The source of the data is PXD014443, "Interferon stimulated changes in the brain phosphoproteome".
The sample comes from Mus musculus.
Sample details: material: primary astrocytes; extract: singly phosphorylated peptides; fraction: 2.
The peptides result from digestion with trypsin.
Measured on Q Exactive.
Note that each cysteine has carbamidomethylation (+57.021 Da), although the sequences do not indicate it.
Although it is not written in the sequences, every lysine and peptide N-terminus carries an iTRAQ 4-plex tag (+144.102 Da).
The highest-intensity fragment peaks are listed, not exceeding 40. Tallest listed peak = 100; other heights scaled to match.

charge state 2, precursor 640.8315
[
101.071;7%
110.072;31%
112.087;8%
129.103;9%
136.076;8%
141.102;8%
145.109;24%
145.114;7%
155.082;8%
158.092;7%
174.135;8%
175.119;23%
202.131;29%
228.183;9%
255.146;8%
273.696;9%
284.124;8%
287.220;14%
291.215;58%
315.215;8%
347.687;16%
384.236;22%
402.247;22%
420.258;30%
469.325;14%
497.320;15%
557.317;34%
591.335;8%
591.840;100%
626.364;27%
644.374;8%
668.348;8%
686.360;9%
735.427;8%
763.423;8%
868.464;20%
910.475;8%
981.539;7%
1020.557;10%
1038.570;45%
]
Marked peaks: 291.215: y1 +K, 420.258: y2 +E, 202.131: b1 +G, 315.215: b2 +I, 402.247: y2-H2O, 644.374: y4-H2O, 868.464: y6-H3PO4, 981.539: y7-H3PO4, 384.236: b3-H3PO4, 763.423: b6-H3PO4, 174.135: a1, 287.220: a2, 591.840: precursor-H3PO4^2+, 110.072: Imm-H, 145.109: tag ion
Best candidate: GIS(ph)HLEEK, 0.55 or GIS(ph)LHEEK, 0.40
Two adjacent residues could be the other way round.
Observed mass: 1279.648 Da